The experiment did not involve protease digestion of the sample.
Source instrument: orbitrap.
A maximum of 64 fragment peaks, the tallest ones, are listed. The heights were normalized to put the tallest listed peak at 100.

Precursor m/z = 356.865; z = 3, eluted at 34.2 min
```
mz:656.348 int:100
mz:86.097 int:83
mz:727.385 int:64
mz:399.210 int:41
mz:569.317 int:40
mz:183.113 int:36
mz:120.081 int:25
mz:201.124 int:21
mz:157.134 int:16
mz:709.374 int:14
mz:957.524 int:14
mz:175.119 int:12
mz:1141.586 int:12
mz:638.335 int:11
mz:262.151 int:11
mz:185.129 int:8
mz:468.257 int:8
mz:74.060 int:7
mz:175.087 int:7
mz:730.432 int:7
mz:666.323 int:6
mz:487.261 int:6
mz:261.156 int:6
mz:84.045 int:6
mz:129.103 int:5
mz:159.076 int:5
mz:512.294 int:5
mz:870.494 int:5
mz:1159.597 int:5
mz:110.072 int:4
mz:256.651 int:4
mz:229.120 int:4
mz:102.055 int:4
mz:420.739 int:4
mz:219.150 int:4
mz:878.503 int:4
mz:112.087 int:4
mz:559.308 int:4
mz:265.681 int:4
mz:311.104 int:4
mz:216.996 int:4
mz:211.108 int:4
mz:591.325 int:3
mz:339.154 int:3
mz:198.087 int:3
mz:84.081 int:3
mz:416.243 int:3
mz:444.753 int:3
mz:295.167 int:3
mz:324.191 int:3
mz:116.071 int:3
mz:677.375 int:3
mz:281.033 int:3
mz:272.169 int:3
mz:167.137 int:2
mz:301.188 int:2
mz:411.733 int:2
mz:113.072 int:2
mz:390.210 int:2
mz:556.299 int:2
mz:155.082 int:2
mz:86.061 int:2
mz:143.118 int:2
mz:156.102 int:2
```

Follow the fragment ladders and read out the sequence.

The 3+ precursor ion, m/z 356.865, has neutral mass 1067.573 Da.

y fragments, read from the C-terminus, starting with one water and one proton (19.018):
y1 175.119: +156.101 = R
y2 262.151: +87.032 = S
y3 399.210: +137.059 = H
y4 512.294: +113.084 = L/I
y5 569.317: +57.023 = G
y6 656.348: +87.031 = S
y7 727.385: +71.037 = A
Mass difference, last y ion to MH+: 341.20 = an unread stretch

Reading, N- to C-terminus: <341.20>ASGLHSR (unresolved stretches are given as masses). I and L are not distinguished.

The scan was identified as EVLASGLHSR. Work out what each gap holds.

The gap of 341.20 is EVL, calculated 341.195.
Peptide mass: 1067.572 Da (calculated).

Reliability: near certain, 99%
Identified fragments: y6 at 656.348 | L/I immonium at 86.097 | y7 at 727.385 | y3 at 399.210 | y5 at 569.317 | a2 at 201.124 | int LA-CO at 157.134 | y7-H2O at 709.374 | y1 at 175.119 | y6-H2O at 638.335 | y2 at 262.151 | int LA at 185.129 | E-H2O immonium at 84.045 | int AS at 159.076 | y4 at 512.294 | H immonium at 110.072 | y4²⁺ at 256.651 | b2 at 229.120 | a1 at 102.055 | y8²⁺ at 420.739 | R-NH3 immonium at 112.087 | b2-H2O at 211.108 | b3-H2O at 324.191 | y8-H2O²⁺ at 411.733